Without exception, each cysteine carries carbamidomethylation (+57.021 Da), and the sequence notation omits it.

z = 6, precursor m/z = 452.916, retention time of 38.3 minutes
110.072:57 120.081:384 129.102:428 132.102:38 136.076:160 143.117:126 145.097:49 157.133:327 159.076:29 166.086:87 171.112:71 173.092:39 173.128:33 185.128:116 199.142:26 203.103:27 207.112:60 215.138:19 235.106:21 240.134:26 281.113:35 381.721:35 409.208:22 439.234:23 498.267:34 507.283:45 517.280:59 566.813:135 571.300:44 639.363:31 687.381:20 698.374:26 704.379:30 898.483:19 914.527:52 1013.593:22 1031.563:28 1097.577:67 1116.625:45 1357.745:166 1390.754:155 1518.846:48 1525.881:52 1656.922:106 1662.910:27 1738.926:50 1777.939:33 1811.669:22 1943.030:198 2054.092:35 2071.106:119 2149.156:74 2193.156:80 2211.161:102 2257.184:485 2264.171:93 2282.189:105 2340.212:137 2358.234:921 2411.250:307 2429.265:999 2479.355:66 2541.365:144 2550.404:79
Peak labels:
* 166.09 = y1 +F
* 281.11 = y2 +D
* 409.21 = y3 +K
* 914.53 = y7
* 1390.75 = y11
* 1518.85 = y12 +K
* 1738.93 = y14 +GY
* 1943.03 = y16 +GF
* 2071.11 = y17 +K
* 2257.18 = y19 +GE
* 2358.23 = y20 +T
* 2429.27 = y21 +A
* 171.11 = b2 +VA
* 1031.56 = b11
* 2054.09 = y17-NH3
* 2340.21 = y20-H2O
* 2411.25 = y21-H2O
* 143.12 = a2
* 145.10 = int. AT-CO
* 157.13 = int. AL-CO
* 159.08 = int. TG
* 173.09 = int. AT
* 185.13 = int. AL
* 110.07 = Imm-H
* 120.08 = Imm-F
* 136.08 = Imm-Y
First choice: VALATGEKGFGYKNSKFHRVIKDF
Confidence in the match: 98%
Modifications: none; Formula: C126H194N34O33; Calculated monoisotopic mass: 2711.4548 Da; Intensity explained: 67%; Backbone bonds with an ion: 14 of 23; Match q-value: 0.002; Protein match: Peptidyl-prolyl cis-trans isomerase B (Ppib, P24369); Protein positions: 77-100; Order not fixed by the main ion series: V1-A2, G6-E7, G9-F10, N14-F17, H18-I21

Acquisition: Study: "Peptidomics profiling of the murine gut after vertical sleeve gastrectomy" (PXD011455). The analysed material came from Mus musculus. Sample conditions: extract: 80% acetonitrile supernatant, HLB solid phase extraction, reduced and alkylated peptides. No protease was used to prepare these peptides. The instrument was Q Exactive.